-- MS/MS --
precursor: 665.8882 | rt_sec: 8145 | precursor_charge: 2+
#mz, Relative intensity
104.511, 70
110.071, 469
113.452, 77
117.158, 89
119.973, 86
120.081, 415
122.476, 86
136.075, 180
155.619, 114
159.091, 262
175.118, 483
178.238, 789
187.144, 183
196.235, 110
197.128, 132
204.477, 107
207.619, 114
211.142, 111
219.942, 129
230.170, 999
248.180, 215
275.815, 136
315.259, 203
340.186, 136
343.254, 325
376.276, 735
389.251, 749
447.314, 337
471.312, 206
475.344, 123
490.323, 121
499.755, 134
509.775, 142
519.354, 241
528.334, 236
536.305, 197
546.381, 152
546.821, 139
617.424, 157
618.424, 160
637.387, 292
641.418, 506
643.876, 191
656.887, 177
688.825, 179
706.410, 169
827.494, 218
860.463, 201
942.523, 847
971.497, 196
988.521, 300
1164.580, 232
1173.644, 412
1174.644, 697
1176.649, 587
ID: (tmt)-LQGLWDTLR, very high
Modifications: a TMT 6/10/11-plex tag on the N-terminus; Calculated mass: 1329.7608 Da; Cleavages seen: 7 of 8; Measured neutral mass: 1329.762 Da; Order not fixed by the main ion series: T7-L8
Marked peaks:
230.170  cleaved tag
942.523  b6
389.251  y3
641.418  b4
175.118  y1
343.254  b1
988.521  y8
159.091  imm. W
528.334  b3
827.494  b5
471.312  b2
315.259  a1
860.463  y7
971.497  y8-NH3
656.887  precursor-H2O++

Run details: Species sampled: Felis catus. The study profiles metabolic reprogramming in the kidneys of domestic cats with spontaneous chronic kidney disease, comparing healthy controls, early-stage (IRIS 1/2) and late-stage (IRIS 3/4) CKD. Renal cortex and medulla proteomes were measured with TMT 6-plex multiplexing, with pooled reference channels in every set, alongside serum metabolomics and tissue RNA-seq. Conditions of this sample: material: kidney medulla. Proteolytic enzyme: trypsin. Instrument used: Orbitrap Fusion Lumos.